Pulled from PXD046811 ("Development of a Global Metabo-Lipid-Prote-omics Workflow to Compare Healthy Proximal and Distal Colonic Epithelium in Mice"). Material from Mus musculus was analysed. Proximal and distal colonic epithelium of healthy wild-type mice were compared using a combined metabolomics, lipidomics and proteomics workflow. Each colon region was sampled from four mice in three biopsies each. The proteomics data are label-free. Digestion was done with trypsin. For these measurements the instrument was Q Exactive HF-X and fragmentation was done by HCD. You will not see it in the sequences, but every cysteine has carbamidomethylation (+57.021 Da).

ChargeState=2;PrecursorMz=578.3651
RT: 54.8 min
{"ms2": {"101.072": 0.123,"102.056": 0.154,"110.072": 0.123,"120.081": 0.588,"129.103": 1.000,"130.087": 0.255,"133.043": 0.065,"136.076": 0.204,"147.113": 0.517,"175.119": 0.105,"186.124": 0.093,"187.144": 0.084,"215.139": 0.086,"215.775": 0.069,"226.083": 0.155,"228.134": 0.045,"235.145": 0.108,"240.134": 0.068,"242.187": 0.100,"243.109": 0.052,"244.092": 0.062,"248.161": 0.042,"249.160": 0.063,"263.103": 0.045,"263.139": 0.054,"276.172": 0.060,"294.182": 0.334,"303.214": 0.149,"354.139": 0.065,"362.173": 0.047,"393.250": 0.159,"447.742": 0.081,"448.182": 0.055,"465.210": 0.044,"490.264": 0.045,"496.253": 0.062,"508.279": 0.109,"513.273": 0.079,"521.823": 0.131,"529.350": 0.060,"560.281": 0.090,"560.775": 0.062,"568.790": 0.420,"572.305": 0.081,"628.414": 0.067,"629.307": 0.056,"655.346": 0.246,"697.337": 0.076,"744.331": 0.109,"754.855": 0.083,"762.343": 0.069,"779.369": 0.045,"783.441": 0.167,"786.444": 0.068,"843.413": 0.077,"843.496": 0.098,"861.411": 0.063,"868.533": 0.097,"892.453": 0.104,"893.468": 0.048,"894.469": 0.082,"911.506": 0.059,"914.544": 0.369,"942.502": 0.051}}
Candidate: LKASQVAIGIR
Posterior probability: 90%
Formula: C51H94N16O14
Theoretical neutral mass: 1154.7135 Da
Precursor error: +1.8 ppm
Intensity explained: 13%
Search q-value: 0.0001
Neutral mass: 1154.716 Da
Order not shown by the fragments: A3-Q5, A7-G9
Peaks accounted for: 101.072: imm(Q); 175.119: y1; 242.187: b2; 521.823: y10 2+; 529.350: y5; 628.414: y6; 868.533: b9; 914.544: y9
Likely also present: ENQKFDVFK/2 at m/z 577.80, with 147.113: y1; 244.092: b2; 294.182: y2; 393.250: y3; 508.279: y4; 655.346: y5; 762.343: b6; 783.441: y6; 861.411: b7; 911.506: y7